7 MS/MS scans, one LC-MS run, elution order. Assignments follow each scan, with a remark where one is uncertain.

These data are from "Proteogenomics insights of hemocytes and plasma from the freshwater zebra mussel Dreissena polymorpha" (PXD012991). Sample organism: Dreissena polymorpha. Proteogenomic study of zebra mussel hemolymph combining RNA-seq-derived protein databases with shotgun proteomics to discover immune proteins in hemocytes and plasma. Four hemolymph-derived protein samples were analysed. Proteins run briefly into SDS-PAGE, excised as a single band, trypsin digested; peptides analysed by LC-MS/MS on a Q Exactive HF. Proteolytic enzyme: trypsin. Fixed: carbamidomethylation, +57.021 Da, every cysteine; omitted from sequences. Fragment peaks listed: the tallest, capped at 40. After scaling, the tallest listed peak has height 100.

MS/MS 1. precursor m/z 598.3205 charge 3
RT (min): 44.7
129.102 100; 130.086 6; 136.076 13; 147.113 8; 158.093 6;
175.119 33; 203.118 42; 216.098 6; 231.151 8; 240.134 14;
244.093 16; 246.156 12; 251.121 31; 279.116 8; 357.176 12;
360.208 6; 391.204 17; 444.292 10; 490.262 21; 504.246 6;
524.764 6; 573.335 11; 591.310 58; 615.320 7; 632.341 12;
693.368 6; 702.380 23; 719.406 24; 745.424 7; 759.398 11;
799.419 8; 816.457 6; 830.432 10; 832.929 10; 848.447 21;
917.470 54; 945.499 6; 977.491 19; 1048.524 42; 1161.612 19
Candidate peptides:
- KFDQLLAEEKTVSER | 99%
Neutral mass: 1791.940 Da
Fragment annotation: 158.093 (y1-NH3), 175.119 (y1), 216.098 (int. DQ-CO), 244.093 (int. DQ), 357.176 (int. DQL), 360.208 (y6++), 490.262 (y4), 504.246 (int. FDQL), 524.764 (y9++), 591.310 (y5), 615.320 (b5-NH3), 632.341 (b5), 693.368 (b12-NH3++), 702.380 (y6-NH3), 719.406 (y6), 745.424 (b6), 759.398 (y13++), 816.457 (b7), 830.432 (y7-H2O), 832.929 (y14++), 848.447 (y7), 945.499 (b8), 977.491 (y8), 1048.524 (y9), 1161.612 (y10)

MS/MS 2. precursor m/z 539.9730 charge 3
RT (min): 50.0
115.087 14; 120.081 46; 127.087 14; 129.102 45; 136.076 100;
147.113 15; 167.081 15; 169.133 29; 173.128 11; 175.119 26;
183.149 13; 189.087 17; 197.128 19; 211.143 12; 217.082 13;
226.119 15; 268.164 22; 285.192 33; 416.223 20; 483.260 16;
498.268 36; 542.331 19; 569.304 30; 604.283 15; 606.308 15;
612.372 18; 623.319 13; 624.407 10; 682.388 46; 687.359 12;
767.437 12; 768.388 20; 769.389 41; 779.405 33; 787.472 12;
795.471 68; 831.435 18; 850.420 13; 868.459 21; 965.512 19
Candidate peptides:
- KLAPLTYPQGLAM(+15.99)AK | 60%
Neutral mass: 1616.897 Da
Fragment annotation: 129.102 (y1-H2O), 136.076 (imm. Y), 147.113 (y1), 197.128 (b4-NH3++), 416.223 (y8++), 542.331 (y6-CH4SO), 624.407 (b6), 767.437 (y8-CH4SO), 787.472 (b7), 831.435 (y8)

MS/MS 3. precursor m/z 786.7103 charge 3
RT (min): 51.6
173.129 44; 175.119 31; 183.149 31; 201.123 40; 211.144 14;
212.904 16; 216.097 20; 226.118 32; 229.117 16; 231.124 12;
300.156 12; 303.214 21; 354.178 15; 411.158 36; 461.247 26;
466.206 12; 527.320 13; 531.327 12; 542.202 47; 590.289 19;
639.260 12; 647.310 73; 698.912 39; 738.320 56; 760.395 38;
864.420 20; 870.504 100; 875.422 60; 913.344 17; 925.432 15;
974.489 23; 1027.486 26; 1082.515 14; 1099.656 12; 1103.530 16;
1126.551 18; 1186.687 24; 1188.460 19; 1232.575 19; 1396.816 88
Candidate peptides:
- KHPDADSLYVEEVDLGEGQTR | 99%
Neutral mass: 2357.109 Da
Fragment annotation: 175.119 (y1), 231.124 (y4++), 300.156 (int. LGE), 461.247 (y4), 590.289 (y5), 647.310 (y6), 760.395 (y7), 864.420 (b8), 875.422 (y8), 974.489 (y9), 1027.486 (b9), 1103.530 (y10), 1126.551 (b10), 1232.575 (y11)

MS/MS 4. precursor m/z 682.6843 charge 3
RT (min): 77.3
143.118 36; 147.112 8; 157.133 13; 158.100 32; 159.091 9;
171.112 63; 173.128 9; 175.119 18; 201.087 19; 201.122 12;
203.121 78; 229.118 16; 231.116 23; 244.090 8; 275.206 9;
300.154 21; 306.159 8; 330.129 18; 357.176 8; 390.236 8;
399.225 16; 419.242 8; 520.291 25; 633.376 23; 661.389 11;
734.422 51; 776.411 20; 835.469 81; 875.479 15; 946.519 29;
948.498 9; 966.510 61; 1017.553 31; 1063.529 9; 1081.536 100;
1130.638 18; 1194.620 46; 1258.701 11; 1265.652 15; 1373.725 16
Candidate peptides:
- MVAEEIDGALAAVDATVDKK | 99%
Neutral mass: 2045.031 Da
Fragment annotation: 147.112 (y1), 203.121 (a2), 231.116 (b2), 244.090 (int. DGA), 275.206 (y2), 300.154 (int. VAE), 330.129 (int. AEE), 357.176 (int. IDGA), 390.236 (y3), 661.389 (y6), 776.411 (y7), 875.479 (y8), 946.519 (y9), 1017.553 (y10), 1130.638 (y11), 1258.701 (y13), 1373.725 (y14)

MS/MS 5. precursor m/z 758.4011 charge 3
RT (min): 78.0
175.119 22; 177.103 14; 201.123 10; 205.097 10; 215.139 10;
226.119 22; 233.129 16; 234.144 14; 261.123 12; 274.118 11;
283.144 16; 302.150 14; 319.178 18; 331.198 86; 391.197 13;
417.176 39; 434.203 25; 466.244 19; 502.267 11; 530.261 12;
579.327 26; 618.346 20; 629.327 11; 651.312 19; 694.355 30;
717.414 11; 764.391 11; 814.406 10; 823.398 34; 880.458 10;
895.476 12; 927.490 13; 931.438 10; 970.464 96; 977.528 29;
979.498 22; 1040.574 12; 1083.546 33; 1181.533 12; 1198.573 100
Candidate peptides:
- LGFGSFVDKVVM(+15.99)PYVSTVPSK | 90%
Neutral mass: 2272.181 Da
Fragment annotation: 234.144 (y2), 331.198 (y3), 391.197 (int. GSFV), 618.346 (y6), 717.414 (y7), 823.398 (b8), 977.528 (y9)

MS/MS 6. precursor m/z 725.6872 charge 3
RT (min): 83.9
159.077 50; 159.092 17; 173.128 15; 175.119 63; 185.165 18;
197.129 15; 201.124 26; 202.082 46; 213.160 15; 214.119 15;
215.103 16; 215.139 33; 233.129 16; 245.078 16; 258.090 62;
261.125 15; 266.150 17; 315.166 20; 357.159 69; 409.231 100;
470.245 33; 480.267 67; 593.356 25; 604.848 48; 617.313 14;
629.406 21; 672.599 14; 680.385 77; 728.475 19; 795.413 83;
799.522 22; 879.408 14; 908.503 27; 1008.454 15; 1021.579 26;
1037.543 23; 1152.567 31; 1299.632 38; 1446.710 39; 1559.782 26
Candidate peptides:
- SATPCVIFFDELDSLAPHR | 99%
Neutral mass: 2174.040 Da
Fragment annotation: 159.077 (b2), 173.128 (int. SL-CO), 175.119 (y1), 185.165 (int. VI-CO), 201.124 (int. SL), 213.160 (int. VI), 245.078 (int. DE), 258.090 (int. PC), 357.159 (int. PCV), 409.231 (y3), 470.245 (int. PCVI), 480.267 (y4), 593.356 (y5), 617.313 (int. PCVIF), 680.385 (y6), 795.413 (y7), 908.503 (y8), 1037.543 (y9), 1152.567 (y10), 1299.632 (y11), 1446.710 (y12), 1559.782 (y13)

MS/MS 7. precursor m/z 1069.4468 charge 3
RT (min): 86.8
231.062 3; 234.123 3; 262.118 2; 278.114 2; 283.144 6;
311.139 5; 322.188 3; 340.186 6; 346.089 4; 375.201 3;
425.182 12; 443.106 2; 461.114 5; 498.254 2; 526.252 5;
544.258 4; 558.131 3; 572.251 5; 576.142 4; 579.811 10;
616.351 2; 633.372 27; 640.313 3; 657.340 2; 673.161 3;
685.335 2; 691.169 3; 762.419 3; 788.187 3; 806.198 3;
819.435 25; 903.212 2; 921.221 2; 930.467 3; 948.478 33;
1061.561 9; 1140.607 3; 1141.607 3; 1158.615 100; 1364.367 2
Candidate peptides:
- FYNFLDDDDDDDDDDNVPIEGEPTLFR | 90%
Neutral mass: 3205.319 Da
Fragment annotation: 231.062 (int. DD), 234.123 (int. NF-CO), 262.118 (int. NF), 278.114 (int. YN), 283.144 (a2), 311.139 (b2), 322.188 (y2), 340.186 (int. PIE), 346.089 (int. DDD), 375.201 (int. NFL), 425.182 (b3), 461.114 (int. DDDD), 526.252 (int. PIEGE), 544.258 (a4), 572.251 (b4), 579.811 (y10++), 616.351 (y5-NH3), 633.372 (y5), 657.340 (a5), 685.335 (b5), 762.419 (y6), 819.435 (y7), 930.467 (y8-H2O), 948.478 (y8), 1061.561 (y9), 1140.607 (y10-H2O), 1141.607 (y10-H2O 13C), 1158.615 (y10)